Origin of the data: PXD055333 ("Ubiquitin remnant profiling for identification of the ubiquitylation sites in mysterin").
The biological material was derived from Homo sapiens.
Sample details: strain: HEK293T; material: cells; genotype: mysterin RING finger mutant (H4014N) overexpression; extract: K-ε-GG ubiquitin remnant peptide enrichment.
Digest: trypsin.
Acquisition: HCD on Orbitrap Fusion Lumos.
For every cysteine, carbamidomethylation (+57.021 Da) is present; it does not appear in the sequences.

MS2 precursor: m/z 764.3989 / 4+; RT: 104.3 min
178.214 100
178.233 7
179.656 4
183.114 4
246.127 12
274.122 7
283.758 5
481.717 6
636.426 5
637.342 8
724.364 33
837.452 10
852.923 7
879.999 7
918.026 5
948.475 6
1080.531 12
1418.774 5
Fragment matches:
* 724.364 = y6
* 1080.531 = y9
* 246.127 = a2
* 837.452 = y7
* 637.342 = y5
* 274.122 = b2
* 948.475 = y8-NH3
ID: CLTLGSLGHK[GG]VYSLLFADQLSYEVAR
Match confidence: 60%
Neutral mass: 3053.566 Da